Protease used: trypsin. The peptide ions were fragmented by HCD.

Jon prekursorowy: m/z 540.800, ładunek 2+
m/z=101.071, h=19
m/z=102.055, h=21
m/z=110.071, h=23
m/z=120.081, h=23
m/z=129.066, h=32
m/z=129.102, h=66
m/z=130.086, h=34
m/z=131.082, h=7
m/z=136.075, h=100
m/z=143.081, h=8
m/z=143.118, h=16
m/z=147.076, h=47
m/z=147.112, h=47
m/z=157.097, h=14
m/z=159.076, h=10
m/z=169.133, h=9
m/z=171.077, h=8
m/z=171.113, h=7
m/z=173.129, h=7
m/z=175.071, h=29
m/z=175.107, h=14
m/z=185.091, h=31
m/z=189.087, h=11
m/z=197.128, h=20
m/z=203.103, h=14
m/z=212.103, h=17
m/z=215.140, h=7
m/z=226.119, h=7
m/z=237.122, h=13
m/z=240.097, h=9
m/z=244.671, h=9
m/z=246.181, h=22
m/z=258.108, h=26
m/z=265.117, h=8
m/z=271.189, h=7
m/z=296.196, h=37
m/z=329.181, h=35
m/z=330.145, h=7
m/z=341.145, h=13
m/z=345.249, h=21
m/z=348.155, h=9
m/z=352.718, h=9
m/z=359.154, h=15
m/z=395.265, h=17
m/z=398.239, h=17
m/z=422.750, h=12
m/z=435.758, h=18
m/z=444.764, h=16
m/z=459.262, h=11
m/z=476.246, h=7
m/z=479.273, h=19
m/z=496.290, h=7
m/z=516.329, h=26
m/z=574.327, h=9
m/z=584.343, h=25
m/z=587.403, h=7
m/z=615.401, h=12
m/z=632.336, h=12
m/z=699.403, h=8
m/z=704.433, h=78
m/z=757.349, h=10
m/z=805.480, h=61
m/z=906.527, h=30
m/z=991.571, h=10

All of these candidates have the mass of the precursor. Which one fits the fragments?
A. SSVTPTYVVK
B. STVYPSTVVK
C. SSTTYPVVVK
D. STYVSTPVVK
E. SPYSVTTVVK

The answer is C, SSTTYPVVVK. Matched b and y ions: 5 for A, 4 for B, 9 for C, 4 for D and 5 for E.

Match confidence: very high
Annotated peaks: 147.112 = y1, 246.181 = y2, 345.249 = y3, 271.189 = y5²⁺, 704.433 = y6, 352.718 = y6²⁺, 805.480 = y7, 906.527 = y8, 175.071 = b2, 129.102 = y1-H2O, 130.086 = y1-NH3, 444.764 = y8-H2O²⁺, 258.108 = b3-H2O, 359.154 = b4-H2O, 147.076 = a2, 169.133 = PV-CO internal, 171.077 = ST-H2O internal, 175.107 = TT-CO internal, 185.091 = TT-H2O internal, 189.087 = ST internal, 197.128 = PV internal, 203.103 = TT internal, 237.122 = TY-CO internal, 265.117 = TY internal, 296.196 = PVV internal, 395.265 = PVVV internal, 459.262 = YPVV internal, 136.075 = imm Y